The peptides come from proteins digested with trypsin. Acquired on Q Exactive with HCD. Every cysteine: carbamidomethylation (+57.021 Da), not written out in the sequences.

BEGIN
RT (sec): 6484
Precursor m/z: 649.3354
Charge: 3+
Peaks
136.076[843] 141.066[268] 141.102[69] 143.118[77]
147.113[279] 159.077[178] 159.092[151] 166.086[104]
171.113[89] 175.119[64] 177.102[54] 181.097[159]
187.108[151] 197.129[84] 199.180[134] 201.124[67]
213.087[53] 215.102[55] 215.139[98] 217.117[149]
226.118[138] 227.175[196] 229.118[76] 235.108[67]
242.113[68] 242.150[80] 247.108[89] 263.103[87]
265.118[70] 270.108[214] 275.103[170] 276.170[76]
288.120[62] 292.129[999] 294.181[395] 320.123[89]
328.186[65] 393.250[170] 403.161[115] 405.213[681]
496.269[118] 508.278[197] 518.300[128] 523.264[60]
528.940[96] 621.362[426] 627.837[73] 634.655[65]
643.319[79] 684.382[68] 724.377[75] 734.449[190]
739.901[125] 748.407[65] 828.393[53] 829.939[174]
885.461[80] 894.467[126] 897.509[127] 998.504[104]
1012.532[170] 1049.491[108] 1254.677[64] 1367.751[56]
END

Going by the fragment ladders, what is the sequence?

Precursor at m/z 649.3354 and 3+, hence neutral mass 1944.984 Da.

y series from the C-terminal end, starting value H2O + H+ (19.018):
y1 147.113: +128.095 = K
y2 294.181: +147.068 = F
y3 393.250: +99.069 = V
y4 508.278: +115.028 = D
y5 621.362: +113.084 = L/I
y6 734.449: +113.087 = L/I
y7 897.509: +163.060 = Y
y8 1012.532: +115.023 = D
y10 1254.677: +242.145 = maybe E + L/I, or K + N; order not shown
y11 1367.751: +113.074 = L/I
MH+ exceeds the last y ion by 578.24, corresponding to a gap that this step does not resolve

Here is the b series, read from the N-terminus and starting from a proton (1.007):
b2 159.077: +158.070 = maybe A + S, or G + T; order not shown
b3 288.120: +129.043 = E
b 1049.491: +761.371 = a gap that this step does not resolve

Between the cleavages of b 288.120 and y 1367.751, by the precursor mass: 291.13 = maybe Q + Y; order not shown

The steps fix {158.070}E{291.13}L{242.145}DYLLDVFK, where a mass stands for residues that they leave open. Each L may be isoleucine.

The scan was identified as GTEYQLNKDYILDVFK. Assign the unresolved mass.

158.070 = GT (calculated 158.069)
291.13 = YQ (calculated 291.122)
242.145 = NK (calculated 242.138)
The whole peptide comes to 1944.983 Da, against 1944.984 measured.

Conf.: confident, 99%
Annotation:
int. YQ: 292.129
imm Y: 136.076
int. YQL: 405.213
y5: 621.362
y2: 294.181
y1: 147.113
b2-H2O: 141.066
b3-H2O: 270.108
y4: 508.278
int. IL: 227.175
y6: 734.449
b2: 159.077
y13^2: 829.939
y3: 393.250
y8: 1012.532
int. DV-CO: 187.108
int. IL-CO: 199.180
y7: 897.509
y14^2: 894.467
y12-NH3^2: 739.901
b9: 1049.491
y3^2: 197.129
y14-H2O^2: 885.461
int. QL: 242.150
int. LD: 229.118
y2-H2O: 276.170
y10^2: 627.837
y11^2: 684.382
int. LD-CO: 201.124
y12^2: 748.407
int. LDV: 328.186
y10: 1254.677
b3: 288.120
y11: 1367.751
int. DV: 215.102